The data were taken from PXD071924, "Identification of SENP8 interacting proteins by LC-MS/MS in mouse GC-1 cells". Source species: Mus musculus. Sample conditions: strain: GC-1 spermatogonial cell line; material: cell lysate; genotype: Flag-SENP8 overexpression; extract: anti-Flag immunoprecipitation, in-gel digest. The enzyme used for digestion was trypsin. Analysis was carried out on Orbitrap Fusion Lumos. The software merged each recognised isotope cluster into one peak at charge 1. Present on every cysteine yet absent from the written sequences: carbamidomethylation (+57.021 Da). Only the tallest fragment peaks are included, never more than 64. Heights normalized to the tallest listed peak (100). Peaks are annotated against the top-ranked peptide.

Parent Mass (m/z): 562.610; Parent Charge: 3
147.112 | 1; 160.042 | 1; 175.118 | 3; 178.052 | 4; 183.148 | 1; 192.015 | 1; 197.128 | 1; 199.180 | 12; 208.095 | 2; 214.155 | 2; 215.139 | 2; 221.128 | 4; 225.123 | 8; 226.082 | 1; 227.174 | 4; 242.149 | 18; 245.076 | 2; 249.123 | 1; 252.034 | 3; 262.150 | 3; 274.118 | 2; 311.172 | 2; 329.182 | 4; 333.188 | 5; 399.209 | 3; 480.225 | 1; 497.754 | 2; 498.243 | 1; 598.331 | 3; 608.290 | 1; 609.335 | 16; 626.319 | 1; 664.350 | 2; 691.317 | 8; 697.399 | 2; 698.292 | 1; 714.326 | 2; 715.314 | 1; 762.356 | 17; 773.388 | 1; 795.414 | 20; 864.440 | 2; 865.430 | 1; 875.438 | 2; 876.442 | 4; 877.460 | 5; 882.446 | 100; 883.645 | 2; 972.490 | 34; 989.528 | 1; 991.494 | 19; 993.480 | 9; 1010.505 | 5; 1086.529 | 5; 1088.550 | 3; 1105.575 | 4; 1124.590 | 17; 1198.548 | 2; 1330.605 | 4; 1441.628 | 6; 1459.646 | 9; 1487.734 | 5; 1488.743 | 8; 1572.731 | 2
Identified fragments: 175.118 y1 +R, 262.150 y2 +S, 399.209 y3 +H, 691.317 y5 +EY, 762.356 y6 +A, 875.438 y7 +L, 972.490 y8 +P, 1086.529 y9 +N, 608.290 y10^2 +E, 1330.605 y11 +D, 1459.646 y12 +E, 1572.731 y13 +L, 227.174 b2 +IL, 714.326 b6, 1198.548 y10-17, 1441.628 y12-18, 199.180 a2
ID: ILEDENPLAEYHSR - high
Molecular formula: C73H112N20O26 | Backbone bonds with an ion: 12 of 13 | Source protein: Activating signal cointegrator 1 (Trip4, Q9QXN3) | Position in protein: 335-348 | Species: Mus musculus